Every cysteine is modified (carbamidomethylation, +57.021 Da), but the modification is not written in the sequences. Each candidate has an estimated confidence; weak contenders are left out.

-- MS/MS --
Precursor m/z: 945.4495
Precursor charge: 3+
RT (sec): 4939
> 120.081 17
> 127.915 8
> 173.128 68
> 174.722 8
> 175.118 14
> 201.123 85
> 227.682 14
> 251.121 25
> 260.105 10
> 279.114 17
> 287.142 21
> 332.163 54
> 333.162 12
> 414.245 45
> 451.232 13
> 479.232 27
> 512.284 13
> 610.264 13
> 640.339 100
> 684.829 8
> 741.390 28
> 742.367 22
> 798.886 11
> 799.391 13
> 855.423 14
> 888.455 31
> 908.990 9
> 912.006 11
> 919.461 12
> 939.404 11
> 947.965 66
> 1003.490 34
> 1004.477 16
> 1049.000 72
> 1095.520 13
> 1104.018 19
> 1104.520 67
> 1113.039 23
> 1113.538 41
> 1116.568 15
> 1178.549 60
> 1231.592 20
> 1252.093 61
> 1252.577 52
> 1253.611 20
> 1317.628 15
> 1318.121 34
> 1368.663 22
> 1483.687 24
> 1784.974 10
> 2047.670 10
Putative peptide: SLMFMQW[Oxidation]GQLLDHDLDFTPEPAAR
Confidence: highly likely
Next best: SLMFM[Oxidation]QWGQLLDHDLDFTPEPAAR, less likely
Modifications: oxidation on W7
Formula: C127H188N32O38S2
Monoisotopic mass: 2833.3204 Da
Error: +2.2 ppm
Intensity explained: 82%
Bonds covered: 19 of 23
Source protein: Myeloperoxidase (MPO, P05164)
Organism: Homo sapiens
Order not shown by the fragments: S1-L2, P19-E20, P21-A23
Fragment annotation for the first candidate: 120.081 = imm(F); 173.128 = a2; 175.118 = y1; 201.123 = b2; 251.121 = int(MF-CO); 260.105 = int(MQ); 279.114 = int(MF); 332.163 = b3; 414.245 = y4; 479.232 = b4; 610.264 = b5; 640.339 = y6; 684.829 = y12^2; 741.390 = y7; 798.886 = y14^2; 799.391 = y14^2 iso1; 855.423 = y15^2; 888.455 = y8; 919.461 = y16^2; 947.965 = y17^2; 1003.490 = y9; 1049.000 = y18^2; 1104.018 = y19-H2O^2; 1104.520 = y19-NH3^2; 1113.039 = y19^2; 1113.538 = y19^2 iso1; 1116.568 = y10; 1178.549 = y20^2; 1231.592 = y11; 1252.093 = y21^2; 1317.628 = y22^2; 1318.121 = y22^2 iso1; 1368.663 = y12; 1483.687 = y13

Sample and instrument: Material from Homo sapiens was analysed. The sample: material: colon biopsy tissue; clinical group: severe ulcerative colitis; treatment: none (no infliximab history). Peptides were produced with trypsin as the protease. MS instrument: Orbitrap Exploris 480 | fragmentation: HCD.